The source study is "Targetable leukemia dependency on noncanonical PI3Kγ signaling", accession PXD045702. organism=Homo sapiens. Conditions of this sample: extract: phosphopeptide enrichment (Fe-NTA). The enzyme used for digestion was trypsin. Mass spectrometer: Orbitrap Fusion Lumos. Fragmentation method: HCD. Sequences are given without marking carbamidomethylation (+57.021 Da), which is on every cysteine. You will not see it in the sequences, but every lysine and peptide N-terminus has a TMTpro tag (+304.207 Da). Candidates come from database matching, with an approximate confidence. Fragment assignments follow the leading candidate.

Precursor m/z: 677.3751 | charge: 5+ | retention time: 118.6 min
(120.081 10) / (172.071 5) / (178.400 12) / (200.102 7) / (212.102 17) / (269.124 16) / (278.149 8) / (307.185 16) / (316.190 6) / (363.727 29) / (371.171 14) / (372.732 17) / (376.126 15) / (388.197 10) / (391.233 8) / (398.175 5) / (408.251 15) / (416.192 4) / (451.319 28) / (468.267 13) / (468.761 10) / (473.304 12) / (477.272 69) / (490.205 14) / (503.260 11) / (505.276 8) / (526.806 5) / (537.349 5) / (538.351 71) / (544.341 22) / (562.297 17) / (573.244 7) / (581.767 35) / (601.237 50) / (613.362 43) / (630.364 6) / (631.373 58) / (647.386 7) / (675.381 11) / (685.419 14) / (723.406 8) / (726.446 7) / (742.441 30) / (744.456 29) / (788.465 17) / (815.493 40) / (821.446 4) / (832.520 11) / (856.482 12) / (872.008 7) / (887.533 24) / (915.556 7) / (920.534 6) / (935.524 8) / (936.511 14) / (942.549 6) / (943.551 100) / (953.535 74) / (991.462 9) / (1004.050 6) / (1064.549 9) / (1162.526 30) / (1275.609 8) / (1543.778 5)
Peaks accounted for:
451.319 y1
538.351 y2
685.419 y3
742.441 y4
856.482 y5
953.535 y6
477.272 y6(2+)
526.806 y7(2+)
872.008 y14(2+)
920.534 y15(2+)
473.304 b2
544.341 b3
631.373 b4
744.456 b5
815.493 b6
943.551 b7
1543.778 b12
935.524 y6-18
936.511 y6-17
468.267 y6-18(2+)
468.761 y6-17(2+)
613.362 b4-18
726.446 b5-18
915.556 a7
172.071 int(NG)
200.102 int(AQ)
212.102 int(PN)
269.124 int(PNG)
376.126 int(PPT(ph))
391.233 int(PPPV)
416.192 int(PNGF)
505.276 int(PPPVN)
562.297 int(PPPVNG)
601.237 int(PPT(ph)PQ)
120.081 imm(F)
First choice: PAASLAQPPT(ph)PQPPPVNGILVPNGFSK 99%
Modified residues: phosphorylation on T10
Theoretical neutral mass: 3381.8347 Da
Mass error: +1.3 ppm
Bond coverage: 15 of 26
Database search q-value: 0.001
Organism: Homo sapiens
Observed mass: 3381.839 Da
Residues whose order the peaks leave open: P1-A2, P8-Q12, P14-L20